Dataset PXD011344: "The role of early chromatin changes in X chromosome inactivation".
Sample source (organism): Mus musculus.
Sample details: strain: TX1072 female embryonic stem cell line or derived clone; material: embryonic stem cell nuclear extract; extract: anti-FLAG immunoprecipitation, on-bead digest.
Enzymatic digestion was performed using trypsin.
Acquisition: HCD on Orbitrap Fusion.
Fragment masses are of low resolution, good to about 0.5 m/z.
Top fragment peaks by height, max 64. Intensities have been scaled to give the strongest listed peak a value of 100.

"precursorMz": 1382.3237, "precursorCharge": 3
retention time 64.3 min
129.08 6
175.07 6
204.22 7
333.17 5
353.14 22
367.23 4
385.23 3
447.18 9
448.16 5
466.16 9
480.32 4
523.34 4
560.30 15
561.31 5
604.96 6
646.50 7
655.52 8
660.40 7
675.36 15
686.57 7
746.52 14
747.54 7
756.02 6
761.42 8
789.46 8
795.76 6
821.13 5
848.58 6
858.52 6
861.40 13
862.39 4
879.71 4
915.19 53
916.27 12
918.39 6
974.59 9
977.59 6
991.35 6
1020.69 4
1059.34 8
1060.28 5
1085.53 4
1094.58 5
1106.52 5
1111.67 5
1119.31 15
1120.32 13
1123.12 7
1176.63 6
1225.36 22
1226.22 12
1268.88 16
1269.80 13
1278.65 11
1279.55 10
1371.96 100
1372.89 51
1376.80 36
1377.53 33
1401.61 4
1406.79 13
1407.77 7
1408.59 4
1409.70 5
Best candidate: TNHIGHTGYLNTVTVSPDGSLCASGGKDGQAMLWDLNEGK with an M+1 precursor
Posterior probability: 80%
Next best: TNHIGHTGYLNTVTVSPDGSLCASGGKDGQ[Deamidated]AMLWDLNEGK 5%
Protein match: Small ribosomal subunit protein RACK1 (Rack1, P68040) | Protein positions: 186-225 | Neutral mass: 4143.949 Da (M+1 peak)
Marked peaks for the leading candidate: 129.08 (y1-H2O), 204.22 (y2), 333.17 (y3), 353.14 (b3), 447.18 (y4), 466.16 (b4), 523.34 (b5), 560.30 (y5), 561.31 (y5 M+1), 604.96 (b11²⁺), 655.52 (b12²⁺), 660.40 (b6), 675.36 (y6), 746.52 (y22³⁺ or b14-H2O²⁺), 761.42 (b7), 848.58 (b16²⁺), 861.40 (y7), 862.39 (y7 M+1), 974.59 (y8), 1094.58 (b10), 1119.31 (y22²⁺), 1225.36 (y24²⁺), 1268.88 (y25²⁺)